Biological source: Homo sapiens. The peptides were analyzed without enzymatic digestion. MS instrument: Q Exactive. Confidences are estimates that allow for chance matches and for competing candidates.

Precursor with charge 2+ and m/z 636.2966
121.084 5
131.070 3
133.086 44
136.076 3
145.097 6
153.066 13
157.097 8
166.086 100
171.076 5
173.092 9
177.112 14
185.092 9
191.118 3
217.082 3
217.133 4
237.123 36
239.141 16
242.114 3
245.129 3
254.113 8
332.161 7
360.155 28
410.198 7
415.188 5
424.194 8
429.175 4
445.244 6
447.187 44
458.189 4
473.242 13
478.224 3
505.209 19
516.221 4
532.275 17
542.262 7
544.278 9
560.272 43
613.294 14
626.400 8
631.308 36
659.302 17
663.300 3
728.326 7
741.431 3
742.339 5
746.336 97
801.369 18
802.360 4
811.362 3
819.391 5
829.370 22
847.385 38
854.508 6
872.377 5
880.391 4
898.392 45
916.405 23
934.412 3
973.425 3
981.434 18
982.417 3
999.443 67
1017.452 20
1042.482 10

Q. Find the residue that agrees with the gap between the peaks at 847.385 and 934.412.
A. The spacing comes out at 87.027. That corresponds to serine (S), residue mass 87.032.

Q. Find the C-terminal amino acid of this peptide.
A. Phenylalanine, F.

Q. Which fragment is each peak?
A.
mz,ion
166.086,y1
746.336,b7
447.187,b4
560.272,b5
847.385,b8
237.123,y2
631.308,b6
360.155,int(PFD)
916.405,b9-H2O
829.370,b8-H2O
1017.452,b10-H2O
532.275,a5
659.302,int(PFDIAD)
613.294,b6-H2O
473.242,int(PFDI)
544.278,int(PFDIA)
173.092,int(TA)
185.092,b2
157.097,a2
728.326,b7-H2O
332.161,b3
542.262,b5-H2O
145.097,int(TA-CO)
819.391,a8
429.175,b4-H2O
217.133,int(PF-CO)
217.082,int(DT)
934.412,b9
245.129,int(PF)

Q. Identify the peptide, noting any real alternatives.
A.
  SPFDIADTSTAF	0.99